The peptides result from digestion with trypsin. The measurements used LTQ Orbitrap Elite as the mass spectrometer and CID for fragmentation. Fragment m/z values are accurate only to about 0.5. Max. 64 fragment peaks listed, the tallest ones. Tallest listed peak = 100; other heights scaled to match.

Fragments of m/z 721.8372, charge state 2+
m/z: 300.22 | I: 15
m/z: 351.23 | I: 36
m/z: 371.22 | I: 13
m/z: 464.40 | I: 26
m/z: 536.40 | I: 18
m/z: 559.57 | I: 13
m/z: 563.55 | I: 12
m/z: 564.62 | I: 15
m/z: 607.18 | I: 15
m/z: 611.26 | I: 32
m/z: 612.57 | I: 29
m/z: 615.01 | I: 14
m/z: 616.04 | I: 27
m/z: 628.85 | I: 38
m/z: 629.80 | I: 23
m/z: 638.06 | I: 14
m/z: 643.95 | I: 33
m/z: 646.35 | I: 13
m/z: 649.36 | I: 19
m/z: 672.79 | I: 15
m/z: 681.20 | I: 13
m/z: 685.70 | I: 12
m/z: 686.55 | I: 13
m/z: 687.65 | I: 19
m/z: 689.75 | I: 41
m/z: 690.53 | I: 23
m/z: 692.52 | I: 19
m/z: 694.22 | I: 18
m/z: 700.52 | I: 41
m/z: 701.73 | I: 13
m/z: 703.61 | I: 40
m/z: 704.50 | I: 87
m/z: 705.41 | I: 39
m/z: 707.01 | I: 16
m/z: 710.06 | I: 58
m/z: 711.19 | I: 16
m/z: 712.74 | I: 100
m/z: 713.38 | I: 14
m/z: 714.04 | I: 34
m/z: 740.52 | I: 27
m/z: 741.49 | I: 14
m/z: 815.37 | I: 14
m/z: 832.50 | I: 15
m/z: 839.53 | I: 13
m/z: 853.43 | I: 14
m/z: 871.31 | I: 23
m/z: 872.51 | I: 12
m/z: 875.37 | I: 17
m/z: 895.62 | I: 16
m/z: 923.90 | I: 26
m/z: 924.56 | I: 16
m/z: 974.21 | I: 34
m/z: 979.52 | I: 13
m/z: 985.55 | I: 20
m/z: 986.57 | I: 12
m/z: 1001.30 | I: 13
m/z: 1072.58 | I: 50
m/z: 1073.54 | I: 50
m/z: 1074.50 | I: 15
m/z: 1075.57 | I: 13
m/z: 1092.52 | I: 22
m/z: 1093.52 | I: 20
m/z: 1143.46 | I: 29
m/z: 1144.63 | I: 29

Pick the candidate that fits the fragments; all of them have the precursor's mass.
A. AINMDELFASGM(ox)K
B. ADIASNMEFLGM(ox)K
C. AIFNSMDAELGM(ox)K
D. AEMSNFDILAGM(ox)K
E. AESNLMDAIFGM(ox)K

Option B: ADIASNMEFLGM(ox)K. How many b and y ions match? 5 for A, 17 for B, 6 for C, 3 for D and 7 for E.

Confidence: very strong
Ions assigned: y3 (351.23), y4 (464.40), y5 (611.26), y6 (740.52), y7 (871.31), y8 (985.55), y9 (1072.58), y10 (1143.46), y11^2 (628.85), b3 (300.22), b4 (371.22), b7 (703.61), b8 (832.50), b9 (979.52), b10 (1092.52), y7-H2O (853.43), b8-NH3 (815.37), y12^2 or b7-NH3 (686.55), precursor-H2O^2 (712.74), y6+i (741.49), y8+i (986.57)